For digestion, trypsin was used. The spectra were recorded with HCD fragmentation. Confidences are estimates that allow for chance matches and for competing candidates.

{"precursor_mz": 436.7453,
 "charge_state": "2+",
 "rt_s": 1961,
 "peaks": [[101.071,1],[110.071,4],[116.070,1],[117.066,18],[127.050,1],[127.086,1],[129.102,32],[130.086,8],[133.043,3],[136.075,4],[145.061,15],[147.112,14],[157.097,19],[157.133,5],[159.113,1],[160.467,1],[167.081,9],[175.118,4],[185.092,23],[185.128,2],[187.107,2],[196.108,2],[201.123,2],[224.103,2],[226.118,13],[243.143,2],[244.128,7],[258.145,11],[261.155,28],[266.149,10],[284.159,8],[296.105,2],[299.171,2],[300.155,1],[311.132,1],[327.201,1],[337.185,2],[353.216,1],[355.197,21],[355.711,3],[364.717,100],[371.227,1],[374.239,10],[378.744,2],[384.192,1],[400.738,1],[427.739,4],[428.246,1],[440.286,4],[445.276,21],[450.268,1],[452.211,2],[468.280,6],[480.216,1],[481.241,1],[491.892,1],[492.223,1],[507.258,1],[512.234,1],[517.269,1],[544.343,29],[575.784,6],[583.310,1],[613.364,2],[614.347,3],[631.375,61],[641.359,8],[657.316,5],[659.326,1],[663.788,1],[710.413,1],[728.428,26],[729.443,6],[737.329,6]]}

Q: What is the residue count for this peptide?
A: The peptide is 9 residues long.

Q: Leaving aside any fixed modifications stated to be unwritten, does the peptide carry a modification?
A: No reportable modification.

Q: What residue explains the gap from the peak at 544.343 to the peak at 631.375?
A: The step is 87.032; serine (S) has residue mass 87.032 and matches it.

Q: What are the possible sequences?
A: GSPSVAINK - very strong, 99%

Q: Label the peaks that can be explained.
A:
a(2)	117.066
b(2)-H2O	127.050
y(1)-H2O	129.102
y(1)-NH3	130.086
b(2)	145.061
y(1)	147.112
int(SP-CO)	157.097
int(AI-CO)	157.133
int(SV-CO)	159.113
int(SP-H2O)	167.081
int(SP)	185.092
int(AI)	185.128
int(SV)	187.107
b(3)-H2O	224.103
y(2)-H2O	243.143
y(2)-NH3	244.128
int(SVA)	258.145
y(2)	261.155
int(PSV-H2O)	266.149
int(PSV)	284.159
int(AIN)	299.171
b(4)-H2O	311.132
int(PSVA)	355.197
y(7)-H2O²⁺	355.711
y(7)²⁺	364.717
int(SVAI)	371.227
y(3)	374.239
p-H2O²⁺	427.739
y(4)-NH3	428.246
y(4)	445.276
int(PSVAI)	468.280
b(6)-H2O	481.241
y(5)	544.343
y(6)-H2O	613.364
y(6)-NH3	614.347
y(6)	631.375
y(7)-H2O	710.413
y(7)	728.428

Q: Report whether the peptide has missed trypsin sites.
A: No, none.

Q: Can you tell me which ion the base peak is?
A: m/z 364.717 is identified as y(7)²⁺, representing the last 7 residues (PSVAINK), charge 2+.

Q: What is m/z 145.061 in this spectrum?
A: The ion b(2) accounts for m/z 145.061: the first 2 residues (GS), charge 1+.